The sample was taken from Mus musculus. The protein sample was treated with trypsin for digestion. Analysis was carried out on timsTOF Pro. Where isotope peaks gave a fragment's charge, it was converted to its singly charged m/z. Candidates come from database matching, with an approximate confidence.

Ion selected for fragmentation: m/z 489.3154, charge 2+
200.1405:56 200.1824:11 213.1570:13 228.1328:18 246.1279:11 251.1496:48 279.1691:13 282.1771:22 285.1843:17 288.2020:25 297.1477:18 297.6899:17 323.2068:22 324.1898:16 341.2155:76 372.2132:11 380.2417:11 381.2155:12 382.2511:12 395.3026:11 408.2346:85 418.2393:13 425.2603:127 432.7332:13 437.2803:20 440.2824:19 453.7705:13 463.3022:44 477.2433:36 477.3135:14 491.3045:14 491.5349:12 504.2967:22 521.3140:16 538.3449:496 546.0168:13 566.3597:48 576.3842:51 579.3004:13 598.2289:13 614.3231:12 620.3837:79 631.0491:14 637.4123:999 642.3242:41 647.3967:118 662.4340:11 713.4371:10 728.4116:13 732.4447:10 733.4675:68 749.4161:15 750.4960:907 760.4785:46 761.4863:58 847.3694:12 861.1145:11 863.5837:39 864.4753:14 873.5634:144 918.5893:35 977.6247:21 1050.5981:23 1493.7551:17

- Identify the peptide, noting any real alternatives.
  NLIVLHLR, 0.99

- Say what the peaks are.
  288.2020: y2, 425.2603: y3, 538.3449: y4, 637.4123: y5, 750.4960: y6, 863.5837: y7, 228.1328: b2, 341.2155: b3, 440.2824: b4, 408.2346: y3-NH3, 521.3140: y4-NH3, 620.3837: y5-NH3, 733.4675: y6-NH3, 323.2068: b3-H2O, 324.1898: b3-NH3, 200.1405: a2, 977.6247: precursor, 213.1570: IV internal, 251.1496: LH internal, 463.3022: IVLH internal

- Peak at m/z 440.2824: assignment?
  m/z 440.2824, ion b4, the first 4 residues (NLIV), charge 1+.

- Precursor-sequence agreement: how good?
  Calculation gives m/z 489.3164, hence an error of -2.0 ppm.

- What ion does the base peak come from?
  m/z 637.4123 is labelled y5, which refers to the last 5 residues (VLHLR), charge 1+.